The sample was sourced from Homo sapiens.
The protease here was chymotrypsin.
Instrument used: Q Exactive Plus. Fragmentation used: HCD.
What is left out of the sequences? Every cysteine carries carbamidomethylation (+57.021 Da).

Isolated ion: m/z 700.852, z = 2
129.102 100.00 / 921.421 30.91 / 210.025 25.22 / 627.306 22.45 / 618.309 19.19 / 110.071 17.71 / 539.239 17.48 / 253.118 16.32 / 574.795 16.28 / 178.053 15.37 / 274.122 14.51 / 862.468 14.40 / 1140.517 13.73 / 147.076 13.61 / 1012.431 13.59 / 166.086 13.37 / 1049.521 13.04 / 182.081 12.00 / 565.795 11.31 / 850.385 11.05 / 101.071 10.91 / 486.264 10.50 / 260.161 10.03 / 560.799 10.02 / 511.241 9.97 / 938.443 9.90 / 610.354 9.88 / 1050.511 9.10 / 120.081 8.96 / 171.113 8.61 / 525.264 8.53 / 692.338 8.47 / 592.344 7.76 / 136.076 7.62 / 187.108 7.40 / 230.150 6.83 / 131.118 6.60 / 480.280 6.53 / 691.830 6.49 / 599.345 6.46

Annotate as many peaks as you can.
166.086 [y1 +F] | 253.118 [y2 +S] | 480.280 [y4 +KV] | 862.468 [y8] | 274.122 [b2 +LC] | 539.239 [b4 +QH] | 850.385 [b7 +PDV] | 921.421 [b8 +A] | 1049.521 [b9 +K] | 525.264 [b9++] | 574.795 [b10++ +V] | 618.309 [b11++ +S] | 565.795 [b10-H2O++] | 511.241 [a4] | 692.338 [p-NH3++] | 610.354 [internal PDVAKV] | 101.071 [Q immonium] | 110.071 [H immonium] | 120.081 [F immonium]

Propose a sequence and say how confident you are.
LCQHPDVAKVSF
Match probability: 99%

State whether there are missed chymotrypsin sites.
Number missed: 1, directly after L1.

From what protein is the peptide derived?
4-trimethylaminobutyraldehyde dehydrogenase (ALDH9A1, P49189), residues 219 to 230.

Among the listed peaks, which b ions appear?
b2, b4, b7, b8, b9, b10 and b11.